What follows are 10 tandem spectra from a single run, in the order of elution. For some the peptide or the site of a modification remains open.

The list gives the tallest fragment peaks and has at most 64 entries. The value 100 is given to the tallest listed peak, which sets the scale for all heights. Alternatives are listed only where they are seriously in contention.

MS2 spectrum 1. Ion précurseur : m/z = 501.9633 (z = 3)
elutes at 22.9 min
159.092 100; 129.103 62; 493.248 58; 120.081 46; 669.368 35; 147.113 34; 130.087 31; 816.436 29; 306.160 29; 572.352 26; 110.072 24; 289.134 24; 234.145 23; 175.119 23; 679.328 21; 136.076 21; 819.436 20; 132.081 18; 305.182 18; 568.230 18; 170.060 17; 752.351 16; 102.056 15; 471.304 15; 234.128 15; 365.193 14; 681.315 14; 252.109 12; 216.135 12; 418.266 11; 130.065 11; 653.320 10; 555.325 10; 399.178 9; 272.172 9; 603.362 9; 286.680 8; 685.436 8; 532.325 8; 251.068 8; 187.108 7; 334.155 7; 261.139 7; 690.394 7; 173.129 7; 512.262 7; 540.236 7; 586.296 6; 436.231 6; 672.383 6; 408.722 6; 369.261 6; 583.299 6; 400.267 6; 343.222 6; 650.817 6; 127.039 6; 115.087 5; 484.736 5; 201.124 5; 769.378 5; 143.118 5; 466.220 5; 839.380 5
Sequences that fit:
- RVIYASQ[+0.9840]LTAKPR (99%)
PTMs: deamidation on Q7
Bond coverage: 10 of 12
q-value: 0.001
Stretches of unproven order: R1-I3
What each peak is: y1 (175.12), y2 (272.17), y3 (400.27), y4 (471.30), y5 (572.35), y5++ (286.68), y6 (685.44), y6++ (343.22), b3 (369.26), b4 (532.33), b5 (603.36), b6 (690.39), b7 (819.44), y5-NH3 (555.33), b6-H2O (672.38), Imm-Y (136.08)

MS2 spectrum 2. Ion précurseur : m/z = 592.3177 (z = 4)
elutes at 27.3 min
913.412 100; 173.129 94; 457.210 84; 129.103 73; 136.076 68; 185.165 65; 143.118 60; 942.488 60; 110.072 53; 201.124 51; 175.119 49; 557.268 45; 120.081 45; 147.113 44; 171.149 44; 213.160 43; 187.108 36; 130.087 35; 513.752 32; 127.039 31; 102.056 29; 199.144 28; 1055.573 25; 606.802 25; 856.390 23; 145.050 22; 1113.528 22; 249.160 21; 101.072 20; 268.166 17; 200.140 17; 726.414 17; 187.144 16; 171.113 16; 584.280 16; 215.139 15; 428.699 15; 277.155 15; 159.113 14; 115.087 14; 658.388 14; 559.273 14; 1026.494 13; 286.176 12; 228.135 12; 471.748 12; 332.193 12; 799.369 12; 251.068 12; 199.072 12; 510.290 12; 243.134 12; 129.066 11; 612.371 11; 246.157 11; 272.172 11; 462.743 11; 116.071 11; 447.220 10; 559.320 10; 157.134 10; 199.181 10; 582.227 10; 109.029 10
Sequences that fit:
- VLK[+14.0157]EQNSEIVVSIGGGSAHDNAK (80%)
- VLKE[+14.0157]QNSEIVVSIGGGSAHDNAK (10%)
What each peak is (top candidate): y1 (147.11), y3 (332.19), y4 (447.22), y5 (584.28), y8 (799.37), y9 (856.39), y9++ (428.70), y10 (913.41), y10++ (457.21), y11 (1026.49), y11++ (513.75), y12 (1113.53), y12++ (557.27), y13++ (606.80), b2 (213.16), b5 (612.37), b6 (726.41), b8 (942.49), b8++ (471.75), b9 (1055.57), y1-H2O (129.10), y1-NH3 (130.09), y2-H2O (200.14), y2-NH3 (201.12), b8-H2O++ (462.74), a2 (185.17), internal IG-CO (143.12), internal VS-CO (159.11), internal IG (171.11), internal VV-CO (171.15), internal VS (187.11), internal VV (199.14), internal EI-CO (215.14), internal IGG (228.14), internal EI (243.13), internal VVS-H2O (268.17), internal VVS (286.18), Imm-Q (101.07), Imm-E (102.06), Imm-H (110.07)

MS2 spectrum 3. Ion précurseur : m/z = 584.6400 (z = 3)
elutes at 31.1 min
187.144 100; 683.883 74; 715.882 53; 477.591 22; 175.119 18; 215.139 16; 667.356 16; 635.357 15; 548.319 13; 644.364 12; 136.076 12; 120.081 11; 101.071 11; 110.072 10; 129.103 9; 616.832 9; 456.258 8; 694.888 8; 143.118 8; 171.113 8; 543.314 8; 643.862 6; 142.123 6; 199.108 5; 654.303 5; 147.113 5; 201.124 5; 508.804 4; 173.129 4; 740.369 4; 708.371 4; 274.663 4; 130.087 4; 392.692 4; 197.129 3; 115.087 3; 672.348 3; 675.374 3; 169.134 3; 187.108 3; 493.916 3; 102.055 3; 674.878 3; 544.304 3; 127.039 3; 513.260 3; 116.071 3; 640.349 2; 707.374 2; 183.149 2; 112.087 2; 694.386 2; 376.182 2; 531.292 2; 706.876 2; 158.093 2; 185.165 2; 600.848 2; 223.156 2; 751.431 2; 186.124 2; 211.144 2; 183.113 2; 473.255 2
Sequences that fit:
- TLPMMC[+57.0215]RVNVPLYR as its M+2 isotope (50%)
What each peak is: y1 (175.12), y4 (548.32), y4++ (274.66), y8++ (508.80), b2 (215.14), y1-NH3 (158.09), y4-NH3 (531.29), b2-H2O (197.13), a2 (187.14), Imm-R-NH3 (112.09), Imm-Y (136.08)

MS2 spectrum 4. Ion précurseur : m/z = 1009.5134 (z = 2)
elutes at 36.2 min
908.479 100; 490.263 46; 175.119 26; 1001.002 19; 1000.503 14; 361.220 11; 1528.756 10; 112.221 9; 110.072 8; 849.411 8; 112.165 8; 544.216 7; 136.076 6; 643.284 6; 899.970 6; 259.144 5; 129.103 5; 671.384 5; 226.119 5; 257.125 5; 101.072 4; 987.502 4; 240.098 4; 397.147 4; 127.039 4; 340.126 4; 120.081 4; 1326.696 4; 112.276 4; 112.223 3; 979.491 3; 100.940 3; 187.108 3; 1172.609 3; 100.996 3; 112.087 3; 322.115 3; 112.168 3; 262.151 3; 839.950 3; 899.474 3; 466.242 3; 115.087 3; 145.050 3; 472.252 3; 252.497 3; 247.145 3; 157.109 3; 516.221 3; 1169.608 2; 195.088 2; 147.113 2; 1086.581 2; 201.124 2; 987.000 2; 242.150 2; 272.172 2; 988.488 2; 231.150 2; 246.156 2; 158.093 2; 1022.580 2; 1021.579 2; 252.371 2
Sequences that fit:
- SDHGFVK[+58.0055]ALRPFDEVSR (75%)
What each peak is: y1 (175.12), y2 (262.15), y3 (361.22), y4 (490.26), y7 (849.41), y14++ (839.95), y15++ (908.48), b3 (340.13), b4 (397.15), b5 (544.22), b6 (643.28), b10 (1169.61), b13 (1528.76), y1-H2O (157.11), y1-NH3 (158.09), y4-H2O (472.25), y8-H2O (987.50), y8-NH3 (988.49), y10-NH3 (1172.61), y15-H2O++ (899.47), y15-NH3++ (899.97), b3-H2O (322.12), a5 (516.22), precursor-H2O++ (1000.50), precursor-NH3++ (1001.00), internal VS (187.11), internal HG (195.09), internal FV (247.15), Imm-H (110.07), Imm-R-NH3 (112.09), Imm-F (120.08)

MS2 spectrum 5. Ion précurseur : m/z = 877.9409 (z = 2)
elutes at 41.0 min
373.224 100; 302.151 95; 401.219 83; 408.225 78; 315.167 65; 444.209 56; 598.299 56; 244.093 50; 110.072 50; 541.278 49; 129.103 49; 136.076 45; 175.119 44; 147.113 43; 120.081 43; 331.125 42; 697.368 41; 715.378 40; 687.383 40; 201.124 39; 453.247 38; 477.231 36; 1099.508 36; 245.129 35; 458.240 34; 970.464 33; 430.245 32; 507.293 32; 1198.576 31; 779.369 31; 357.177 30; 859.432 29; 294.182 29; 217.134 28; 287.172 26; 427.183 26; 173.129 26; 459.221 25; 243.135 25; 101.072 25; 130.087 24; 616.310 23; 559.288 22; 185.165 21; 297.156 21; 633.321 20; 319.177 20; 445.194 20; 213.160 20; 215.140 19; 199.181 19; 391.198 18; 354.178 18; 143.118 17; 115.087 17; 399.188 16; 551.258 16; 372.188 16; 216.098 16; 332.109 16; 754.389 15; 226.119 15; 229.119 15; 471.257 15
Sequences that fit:
- LSNQ[+0.9840]LVEGQ[+0.9840]NYVNFK (55%)
- LSNQ[+0.9840]LVEGQN[+0.9840]YVNFK (45%)
What each peak is (top candidate): y1 (147.11), y2 (294.18), y3 (408.23), y4 (507.29), y8 (970.46), y9 (1099.51), y10 (1198.58), b2 (201.12), b3 (315.17), b4 (444.21), y1-H2O (129.10), y1-NH3 (130.09), y3-NH3 (391.20), b3-H2O (297.16), b4-NH3 (427.18), a2 (173.13), a3 (287.17), internal SNQ[+0.9840] (331.13), internal NQ[+0.9840]L (357.18), Imm-F (120.08), Imm-Y (136.08)

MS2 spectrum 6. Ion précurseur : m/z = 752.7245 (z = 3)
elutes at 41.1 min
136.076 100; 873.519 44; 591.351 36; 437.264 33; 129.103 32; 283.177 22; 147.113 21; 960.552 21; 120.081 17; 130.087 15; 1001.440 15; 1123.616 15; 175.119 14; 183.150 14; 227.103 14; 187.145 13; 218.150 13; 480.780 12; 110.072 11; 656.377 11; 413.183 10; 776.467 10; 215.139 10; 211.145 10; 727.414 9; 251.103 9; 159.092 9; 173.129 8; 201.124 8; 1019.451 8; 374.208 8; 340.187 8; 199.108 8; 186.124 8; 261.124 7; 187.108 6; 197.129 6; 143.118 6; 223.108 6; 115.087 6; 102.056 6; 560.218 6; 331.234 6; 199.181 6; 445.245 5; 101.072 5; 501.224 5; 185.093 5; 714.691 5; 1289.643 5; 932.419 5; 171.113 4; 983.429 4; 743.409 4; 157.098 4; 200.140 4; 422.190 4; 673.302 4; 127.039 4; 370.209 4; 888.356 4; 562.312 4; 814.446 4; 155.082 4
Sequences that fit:
- LPEWM[+15.9949]TSASIYSPGKPYLAK as its M+1 isotope (98%)
PTMs: oxidation on M5
Bond coverage: 14 of 19
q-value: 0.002
Stretches of unproven order: W4-M5, T6-A8, G14-K15, P16-Y17
What each peak is: y1 (147.11), y2 (218.15), y3 (331.23), y5 (591.35), y7 (776.47), y8 (873.52), y8++ (437.26), y9 (960.55), y9++ (480.78), y10 (1123.62), y10++ (562.31), y19+++ (714.69), b2 (211.15), b3 (340.19), b5 (673.30), b8 (932.42), b9 (1019.45), y1-H2O (129.10), y1-NH3 (130.09), y2-H2O (200.14), y2-NH3 (201.12), b9-H2O (1001.44), a2 (183.15), internal PG (155.08), internal SP-CO (157.10), internal SP (185.09), internal GK (186.12), internal PE-CO (199.11), internal YS-CO (223.11), internal PE (227.10), internal YS (251.10), internal PY (261.12), internal PGK (283.18), internal SPGK (370.21), internal PYL (374.21), internal PEW (413.18), internal PYLA (445.25), internal PEWM[+15.9949] (560.22), internal PGKPYL (656.38), Imm-E (102.06), Imm-Y (136.08), Imm-W (159.09)

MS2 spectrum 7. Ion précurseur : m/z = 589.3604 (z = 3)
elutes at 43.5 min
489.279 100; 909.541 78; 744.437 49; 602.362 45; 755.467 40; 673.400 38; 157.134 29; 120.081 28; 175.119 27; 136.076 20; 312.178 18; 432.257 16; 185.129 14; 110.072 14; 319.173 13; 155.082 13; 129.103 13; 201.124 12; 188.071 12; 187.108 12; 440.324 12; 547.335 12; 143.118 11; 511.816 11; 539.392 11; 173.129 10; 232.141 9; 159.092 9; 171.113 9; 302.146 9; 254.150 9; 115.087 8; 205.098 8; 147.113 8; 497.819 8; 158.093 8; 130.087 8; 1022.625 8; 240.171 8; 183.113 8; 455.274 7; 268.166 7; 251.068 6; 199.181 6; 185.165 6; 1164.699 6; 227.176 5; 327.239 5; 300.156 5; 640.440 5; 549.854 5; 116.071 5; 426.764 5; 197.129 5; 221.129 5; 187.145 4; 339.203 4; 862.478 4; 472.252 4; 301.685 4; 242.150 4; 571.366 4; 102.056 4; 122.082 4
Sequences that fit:
- K[+14.0157]ALIVTDPGIAAIGLSGR (80%)
What each peak is: y1 (175.12), y2 (232.14), y3 (319.17), y4 (432.26), y5 (489.28), y6 (602.36), y6++ (301.69), y7 (673.40), y8 (744.44), b3 (327.24), b4 (440.32), b5 (539.39), b6 (640.44), b7 (755.47), b8++ (426.76), b9 (909.54), b9++ (455.27), b10 (1022.63), b10++ (511.82), b11++ (547.34), b12 (1164.70), y1-NH3 (158.09), y3-NH3 (302.15), y5-NH3 (472.25), b2-NH3 (197.13), internal GI-CO (143.12), internal PG (155.08), internal AL-CO (157.13), internal GI (171.11), internal VT-CO (173.13), internal VT-H2O (183.11), internal AL (185.13), internal LI-CO (199.18), internal VT (201.12), internal LI (227.18), internal GIA (242.15), internal PGI (268.17), internal PGIA (339.20)

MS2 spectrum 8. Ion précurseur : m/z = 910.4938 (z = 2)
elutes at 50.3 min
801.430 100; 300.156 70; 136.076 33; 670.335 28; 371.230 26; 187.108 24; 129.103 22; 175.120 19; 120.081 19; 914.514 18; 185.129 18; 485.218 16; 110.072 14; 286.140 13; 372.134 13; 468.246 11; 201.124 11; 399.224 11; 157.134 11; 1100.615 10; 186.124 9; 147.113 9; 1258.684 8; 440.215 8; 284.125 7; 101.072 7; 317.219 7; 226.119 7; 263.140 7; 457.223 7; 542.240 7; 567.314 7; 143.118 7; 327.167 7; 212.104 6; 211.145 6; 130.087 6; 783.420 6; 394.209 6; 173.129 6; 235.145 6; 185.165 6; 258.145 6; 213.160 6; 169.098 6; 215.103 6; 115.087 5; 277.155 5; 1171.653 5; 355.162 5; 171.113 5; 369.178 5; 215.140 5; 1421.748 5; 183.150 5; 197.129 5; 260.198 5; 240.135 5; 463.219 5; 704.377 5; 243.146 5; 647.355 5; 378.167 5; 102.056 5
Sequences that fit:
- LADVYSASVIPGGC[+57.0215]LGKL (99%)
PTMs: carbamidomethylation on C14
Bond coverage: 12 of 17
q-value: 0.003
Stretches of unproven order: L1-A2, S8-V9, G13-L15, K17-L18
What each peak is: y2 (260.20), y3 (317.22), y6 (647.36), y7 (704.38), y8 (801.43), y9 (914.51), y11 (1100.62), y12 (1171.65), y13 (1258.68), y14 (1421.75), b2 (185.13), b3 (300.16), b4 (399.22), a2 (157.13), a4 (371.23), internal LG-CO (143.12), internal SV-H2O (169.10), internal LG (171.11), internal IP-CO (183.15), internal VI-CO (185.17), internal GK (186.12), internal SV (187.11), internal IP (211.15), internal PGG (212.10), internal VI (213.16), internal DV (215.10), internal VY-CO (235.15), internal ASV-H2O (240.14), internal ASV (258.15), internal VY (263.14), internal ADV (286.14), internal PGGC[+57.0215] (372.13), internal DVY (378.17), internal PGGC[+57.0215]L (485.22), internal PGGC[+57.0215]LG (542.24), Imm-Y (136.08)

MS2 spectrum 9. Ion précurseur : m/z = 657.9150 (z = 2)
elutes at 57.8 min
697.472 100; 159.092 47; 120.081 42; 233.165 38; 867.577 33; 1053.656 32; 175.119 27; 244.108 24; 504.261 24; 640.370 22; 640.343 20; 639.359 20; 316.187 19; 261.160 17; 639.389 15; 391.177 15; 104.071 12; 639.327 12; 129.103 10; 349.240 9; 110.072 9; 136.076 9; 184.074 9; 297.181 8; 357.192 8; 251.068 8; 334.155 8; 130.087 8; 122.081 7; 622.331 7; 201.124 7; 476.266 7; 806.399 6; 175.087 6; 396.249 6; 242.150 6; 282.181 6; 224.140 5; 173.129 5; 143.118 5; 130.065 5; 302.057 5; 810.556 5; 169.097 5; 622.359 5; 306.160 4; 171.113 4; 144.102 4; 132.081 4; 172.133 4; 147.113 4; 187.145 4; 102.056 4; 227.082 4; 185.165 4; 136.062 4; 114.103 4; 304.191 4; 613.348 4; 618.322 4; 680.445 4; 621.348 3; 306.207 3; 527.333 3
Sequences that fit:
- IFWGIPALLKR as its M+1 isotope (99%)
PTMs: none
Bond coverage: 5 of 10
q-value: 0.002
Stretches of unproven order: I1-F2, P6-K10
What each peak is: y1 (175.12), y6 (697.47), y6++ (349.24), y7 (810.56), y8 (867.58), y9 (1053.66), y9++ (527.33), b2 (261.16), b4 (504.26), y6-NH3 (680.45), a2 (233.17), a4 (476.27), internal GI-CO (143.12), internal PA (169.10), internal GI (171.11), internal WG (244.11), internal IPA (282.18), internal FW-CO (306.16), internal FW (334.16), internal WGI (357.19), internal FWG (391.18), Imm-F (120.08), Imm-W (159.09)

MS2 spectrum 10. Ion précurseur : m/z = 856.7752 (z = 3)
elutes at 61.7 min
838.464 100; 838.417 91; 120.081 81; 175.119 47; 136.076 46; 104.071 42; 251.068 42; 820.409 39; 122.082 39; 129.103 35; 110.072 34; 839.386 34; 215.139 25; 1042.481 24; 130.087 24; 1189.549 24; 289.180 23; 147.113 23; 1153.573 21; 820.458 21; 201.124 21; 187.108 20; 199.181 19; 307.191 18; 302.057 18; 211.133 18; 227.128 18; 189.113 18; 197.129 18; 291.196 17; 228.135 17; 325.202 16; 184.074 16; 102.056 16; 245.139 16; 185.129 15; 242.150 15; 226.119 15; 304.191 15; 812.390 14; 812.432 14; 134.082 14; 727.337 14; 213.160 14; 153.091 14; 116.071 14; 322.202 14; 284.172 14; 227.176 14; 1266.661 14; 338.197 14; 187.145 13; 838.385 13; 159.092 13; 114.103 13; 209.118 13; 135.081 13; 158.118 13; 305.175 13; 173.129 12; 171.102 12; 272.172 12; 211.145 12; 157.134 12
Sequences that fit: none found

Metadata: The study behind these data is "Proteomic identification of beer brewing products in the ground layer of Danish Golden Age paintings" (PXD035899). Palaeoproteomic analysis of the ground layer of canvas paintings from the Danish Golden Age, to identify the protein-based materials used. Samples from ten paintings were digested and measured by LC-MS/MS alongside laboratory blanks, and the data were also processed with a metabolomics workflow. Conditions of this sample: material: painting ground layer (canvas). Enzymatic digestion was performed using trypsin. The spectra come from Q Exactive HF, and fragmentation was by HCD.